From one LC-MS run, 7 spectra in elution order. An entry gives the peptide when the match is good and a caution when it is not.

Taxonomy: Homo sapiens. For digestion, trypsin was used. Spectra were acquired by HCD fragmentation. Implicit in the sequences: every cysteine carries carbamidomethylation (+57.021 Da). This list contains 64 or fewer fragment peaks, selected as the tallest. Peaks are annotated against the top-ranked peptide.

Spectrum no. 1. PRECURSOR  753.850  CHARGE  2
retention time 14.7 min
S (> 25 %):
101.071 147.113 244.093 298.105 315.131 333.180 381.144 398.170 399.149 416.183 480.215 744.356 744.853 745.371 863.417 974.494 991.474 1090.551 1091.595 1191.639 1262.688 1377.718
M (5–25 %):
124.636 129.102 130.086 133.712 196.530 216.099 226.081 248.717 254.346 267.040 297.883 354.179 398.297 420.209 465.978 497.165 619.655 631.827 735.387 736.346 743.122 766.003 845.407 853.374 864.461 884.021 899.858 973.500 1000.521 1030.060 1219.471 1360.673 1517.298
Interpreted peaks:
147.113  y1 +K
333.180  y3 +GE
420.209  y4 +S
863.417  y8
991.474  y9 +Q
1090.551  y10 +V
631.827  y12 2+ +AT
244.093  b2 +QD
315.131  b3 +A
416.183  b4 +T
744.356  b7 +VQT
129.102  y1-H2O
130.086  y1-NH3
845.407  y8-H2O
226.081  b2-H2O
298.105  b3-NH3
398.170  b4-H2O
399.149  b4-NH3
101.071  a1
216.099  a2
744.853  p-NH3 2+
Top hit: QDATVQTERGSGEK selected as M+1
Match probability: 90%

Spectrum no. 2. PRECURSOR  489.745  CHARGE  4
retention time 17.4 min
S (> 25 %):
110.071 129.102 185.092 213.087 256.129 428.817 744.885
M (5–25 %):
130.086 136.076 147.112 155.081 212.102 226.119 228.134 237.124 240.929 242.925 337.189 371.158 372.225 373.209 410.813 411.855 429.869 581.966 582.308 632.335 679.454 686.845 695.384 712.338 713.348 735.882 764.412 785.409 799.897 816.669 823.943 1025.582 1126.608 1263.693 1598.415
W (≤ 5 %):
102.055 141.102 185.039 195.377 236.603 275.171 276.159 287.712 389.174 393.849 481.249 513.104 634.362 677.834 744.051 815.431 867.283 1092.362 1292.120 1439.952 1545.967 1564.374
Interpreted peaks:
147.112  y1 +K
275.171  y2 +Q
372.225  y3 +P
695.384  y6 +PPE
632.335  y11 2+
744.885  y13 2+ +PQ
581.966  y16 3+ +PGT
213.087  b2 +PD
129.102  y1-H2O
130.086  y1-NH3
735.882  y13-H2O 2+
185.092  a2
256.129  int PGT
371.158  int DPGT
102.055  imm E
110.071  imm H
Top hit: PDPGTPQHTSSRPPEPQK
Match probability: 90%

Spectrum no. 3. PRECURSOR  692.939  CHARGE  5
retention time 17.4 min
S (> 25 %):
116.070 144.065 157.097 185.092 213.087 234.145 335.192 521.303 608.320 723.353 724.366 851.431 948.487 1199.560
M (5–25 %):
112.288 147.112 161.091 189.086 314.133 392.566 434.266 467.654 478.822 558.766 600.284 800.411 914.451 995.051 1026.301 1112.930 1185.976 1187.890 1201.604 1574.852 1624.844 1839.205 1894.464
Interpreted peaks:
147.112  y1 +K
234.145  y2 +S
335.192  y3 +T
434.266  y4 +V
521.303  y5 +S
608.320  y6 +S
723.353  y7 +D
144.065  b1 +(ac)-T
213.087  b2-H2O
314.133  b3-H2O
1199.560  b21-H2O 2+
116.070  a1
157.097  int SP-CO
161.091  int ST-CO
185.092  int SP
189.086  int ST
Top hit: (ac)-TSTGQDSTTTRQRRSRQNPQSPPQDSSVTSK
Match probability: 90%

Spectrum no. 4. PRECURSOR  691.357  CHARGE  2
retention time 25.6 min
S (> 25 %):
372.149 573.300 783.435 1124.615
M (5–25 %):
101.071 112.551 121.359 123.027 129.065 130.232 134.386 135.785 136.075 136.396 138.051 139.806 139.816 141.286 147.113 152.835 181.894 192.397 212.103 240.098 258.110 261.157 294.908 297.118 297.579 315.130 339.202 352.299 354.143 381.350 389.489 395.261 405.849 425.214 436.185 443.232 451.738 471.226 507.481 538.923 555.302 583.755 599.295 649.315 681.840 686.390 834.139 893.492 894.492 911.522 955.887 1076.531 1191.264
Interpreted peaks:
147.113  y1 +K
261.157  y3 +GG
573.300  y6 +PSQ
686.390  y7 +I
783.435  y8 +P
1124.615  y12
258.110  b2 +(ac)-SQ
315.130  b3 +G
372.149  b4 +G
471.226  b5 +V
893.492  y9-H2O
240.098  b2-H2O
297.118  b3-H2O
354.143  b4-H2O
339.202  int QPI
101.071  imm Q
Top hit: (ac)-SQGGVQPIPSQGGK
Match probability: 99%

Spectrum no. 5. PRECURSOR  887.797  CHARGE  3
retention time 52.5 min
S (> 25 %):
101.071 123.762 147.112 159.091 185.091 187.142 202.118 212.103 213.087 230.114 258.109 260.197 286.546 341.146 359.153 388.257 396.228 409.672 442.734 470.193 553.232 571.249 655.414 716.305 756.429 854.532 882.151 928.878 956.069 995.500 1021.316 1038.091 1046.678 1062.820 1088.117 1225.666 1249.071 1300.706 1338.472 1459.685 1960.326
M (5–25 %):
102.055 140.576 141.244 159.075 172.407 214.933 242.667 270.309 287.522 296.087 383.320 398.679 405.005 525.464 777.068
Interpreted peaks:
147.112  y1 +K
260.197  y2 +L
388.257  y3 +Q
655.414  y6 +PGL
230.114  b2 +QT
359.153  b3 +E
212.103  b2-H2O
213.087  b2-NH3
341.146  b3-H2O
470.193  b4-NH3
101.071  a1
202.118  a2
102.055  imm E
159.091  imm W
Top hit: QTEQTYWQATPFRAVAQPGLQLK
Match probability: 90%

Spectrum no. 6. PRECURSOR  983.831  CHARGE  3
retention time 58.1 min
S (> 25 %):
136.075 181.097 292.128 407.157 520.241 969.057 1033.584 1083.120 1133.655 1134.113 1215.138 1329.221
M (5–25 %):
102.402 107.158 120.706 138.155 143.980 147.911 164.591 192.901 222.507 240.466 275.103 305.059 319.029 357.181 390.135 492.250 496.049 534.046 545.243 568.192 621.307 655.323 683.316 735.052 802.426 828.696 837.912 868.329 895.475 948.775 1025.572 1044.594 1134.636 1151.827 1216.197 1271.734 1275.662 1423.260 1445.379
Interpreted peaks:
802.426  y7
1215.138  y21 2+
1329.221  y23 2+ +DL
292.128  b2 +YQ
407.157  b3 +D
520.241  b4 +L
683.316  b5 +Y
275.103  b2-NH3
390.135  b3-NH3
837.912  b14-H2O 2+
136.075  imm Y
Top hit: YQDLYTVEPNNARQLVEIAARDIEK selected as M+1
Match probability: 20%
Other possibilities: YQDLYTVEPNNARQ(deam)LVEIAARDIEK (15%); YQDLYTVEPN(deam)NARQLVEIAARDIEK (15%); YQDLYTVEPNN(deam)ARQLVEIAARDIEK (10%)

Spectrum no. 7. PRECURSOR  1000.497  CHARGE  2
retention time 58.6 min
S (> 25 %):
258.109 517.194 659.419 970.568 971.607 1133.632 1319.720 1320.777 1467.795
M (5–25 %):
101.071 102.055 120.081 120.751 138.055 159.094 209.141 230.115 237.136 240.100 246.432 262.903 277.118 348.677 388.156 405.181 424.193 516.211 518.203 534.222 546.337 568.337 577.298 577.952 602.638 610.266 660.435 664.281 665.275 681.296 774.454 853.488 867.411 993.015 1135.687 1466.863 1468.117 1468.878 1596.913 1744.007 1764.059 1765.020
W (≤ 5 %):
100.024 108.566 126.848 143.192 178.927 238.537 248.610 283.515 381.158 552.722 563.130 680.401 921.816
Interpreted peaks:
546.337  y5
659.419  y6 +L
774.454  y7 +D
970.568  y9 +PV
1133.632  y10 +Y
1319.720  y11 +W
258.109  b2 +QE
405.181  b3 +F
534.222  b4 +E
681.296  b5 +F
240.100  b2-H2O
388.156  b3-NH3
516.211  b4-H2O
517.194  b4-NH3
101.071  a1
230.115  a2
277.118  int EF
610.266  int FEFW
102.055  imm E
120.081  imm F
159.094  imm W
Top hit: QEFEFWYPVDLRVSGK
Match probability: 99%